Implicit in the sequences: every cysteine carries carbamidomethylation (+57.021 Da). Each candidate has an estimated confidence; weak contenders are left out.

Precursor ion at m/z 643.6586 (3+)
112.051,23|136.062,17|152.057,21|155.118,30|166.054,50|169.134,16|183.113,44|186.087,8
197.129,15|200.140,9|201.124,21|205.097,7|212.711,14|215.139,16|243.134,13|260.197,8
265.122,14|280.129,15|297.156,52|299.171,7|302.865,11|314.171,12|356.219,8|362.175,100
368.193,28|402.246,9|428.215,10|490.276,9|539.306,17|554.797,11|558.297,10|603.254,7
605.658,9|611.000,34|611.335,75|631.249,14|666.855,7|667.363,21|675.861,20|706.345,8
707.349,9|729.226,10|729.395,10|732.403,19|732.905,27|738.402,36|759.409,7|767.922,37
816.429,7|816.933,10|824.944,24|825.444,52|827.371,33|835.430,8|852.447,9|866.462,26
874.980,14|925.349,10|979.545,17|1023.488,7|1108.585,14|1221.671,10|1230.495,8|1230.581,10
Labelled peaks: y3 +NLR = 402.246 | y4 +H = 539.306 | y5 +Q = 667.363 | y6 +A = 738.402 | y7 +Q = 866.462 | y8 +L = 979.545 | y8^2 = 490.276 | y9 +E = 1108.585 | y9^2 = 554.797 | y10 +I = 1221.671 | y10^2 = 611.335 | y11^2 +E = 675.861 | y12^2 +L = 732.403 | y13^2 +A = 767.922 | y14^2 +N = 824.944 | y11-18^2 = 666.855 | y13-17^2 = 759.409 | y14-17^2 = 816.429 | b2-98 = 183.113 | b3-98 = 297.156 | b4-98 = 368.193 | b8-98 = 852.447 | precursor-98^3 = 611.000 | int. NA = 186.087 | int. LE-28 = 215.139 | int. LE = 243.134 | int. NAL = 299.171 | int. ALE = 314.171 | int. LEI = 356.219 | int. NALE = 428.215 | y12^2 M+1 = 732.905 | y14-17^2 M+1 = 816.933
Possible sequences:
1) T(ph)VNALEIELQAQHNLR - very strong
PTMs: phosphorylation on T1; Formula: C79H134N25O29P; Mass error: +1.2 ppm; Explained intensity: 52%; Bonds covered: 12 of 15; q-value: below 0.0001; Measured neutral mass: 1927.954 Da; Order not shown by the fragments: T1-V2, N14-R16

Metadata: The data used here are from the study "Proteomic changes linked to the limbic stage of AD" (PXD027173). The sample material stems from Homo sapiens. Postmortem brain regions affected in the limbic stage of Alzheimer's disease (Braak III-IV) were compared with control brains by global proteomics, acetylation stoichiometry and phosphoproteomics. The regions are total hippocampus, CA1, entorhinal cortex and perirhinal cortex. Only 7 runs are deposited here, all from Alzheimer's disease tissue, mostly phosphoproteome runs. The sample: material: brain tissue, entorhinal cortex; clinical group: Alzheimer's disease (Braak stage III-IV); extract: Fe(III)-IMAC phosphopeptide enrichment. Proteins were subjected to digestion with trypsin. Measured on Q Exactive HF (HCD).